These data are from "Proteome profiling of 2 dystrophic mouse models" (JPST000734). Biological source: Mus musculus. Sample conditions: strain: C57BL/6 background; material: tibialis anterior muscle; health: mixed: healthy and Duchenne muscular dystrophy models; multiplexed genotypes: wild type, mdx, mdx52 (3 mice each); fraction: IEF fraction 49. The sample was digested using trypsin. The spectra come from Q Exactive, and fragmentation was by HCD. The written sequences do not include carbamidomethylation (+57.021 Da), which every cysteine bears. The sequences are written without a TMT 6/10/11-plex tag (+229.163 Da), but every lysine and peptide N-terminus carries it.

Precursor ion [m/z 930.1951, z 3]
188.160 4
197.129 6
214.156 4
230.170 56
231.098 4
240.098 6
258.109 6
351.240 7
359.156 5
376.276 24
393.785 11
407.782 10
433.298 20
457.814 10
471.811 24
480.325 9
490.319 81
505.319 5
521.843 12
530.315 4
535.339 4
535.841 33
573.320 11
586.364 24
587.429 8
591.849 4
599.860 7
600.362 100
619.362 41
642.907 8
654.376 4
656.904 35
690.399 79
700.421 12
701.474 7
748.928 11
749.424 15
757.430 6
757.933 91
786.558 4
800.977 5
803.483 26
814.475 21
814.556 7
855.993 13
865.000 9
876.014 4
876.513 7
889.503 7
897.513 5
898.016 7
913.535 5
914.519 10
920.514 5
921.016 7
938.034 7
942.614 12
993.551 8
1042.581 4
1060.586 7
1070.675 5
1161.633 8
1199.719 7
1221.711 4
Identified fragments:
m/z 376.276: y1 +K
m/z 433.298: y2 +G
m/z 490.319: y3 +G
m/z 619.362: y4 +E
m/z 690.399: y5 +A
m/z 803.483: y6 +I
m/z 1060.586: y8 +EQ
m/z 1161.633: y9 +T
m/z 587.429: b1 +K
m/z 701.474: b2 +N
m/z 351.240: b2²⁺
m/z 814.556: b3 +L
m/z 407.782: b3²⁺
m/z 942.614: b4 +Q
m/z 471.811: b4²⁺
m/z 1070.675: b5 +Q
m/z 535.841: b5²⁺
m/z 1199.719: b6 +E
m/z 600.362: b6²⁺
m/z 656.904: b7²⁺ +I
m/z 700.421: b8²⁺ +S
m/z 757.933: b9²⁺ +D
m/z 814.475: b10²⁺ +L
m/z 865.000: b11²⁺ +T
m/z 993.551: b13²⁺ +EQ
m/z 913.535: y7-H2O
m/z 914.519: y7-NH3
m/z 1042.581: y8-H2O
m/z 591.849: b6-NH3²⁺
m/z 748.928: b9-H2O²⁺
m/z 749.424: b9-NH3²⁺
m/z 855.993: b11-H2O²⁺
m/z 920.514: b12-H2O²⁺
m/z 921.016: b12-NH3²⁺
m/z 786.558: a3
m/z 231.098: int. TE
m/z 240.098: int. QE-H2O
m/z 258.109: int. QE
m/z 359.156: int. TEQ
m/z 230.170: cleaved tag
Peptide: KNLQQEISDLTEQIAEGGK, probability 99%
Molecular formula: C112[13C]12H209N28[15N]3O40; Precursor mass error: +1.7 ppm; Cleavages seen: 17 of 18; Observed mass: 2787.563 Da; Specificity: one end was not made by the enzyme; Order taken from the database: E12-Q13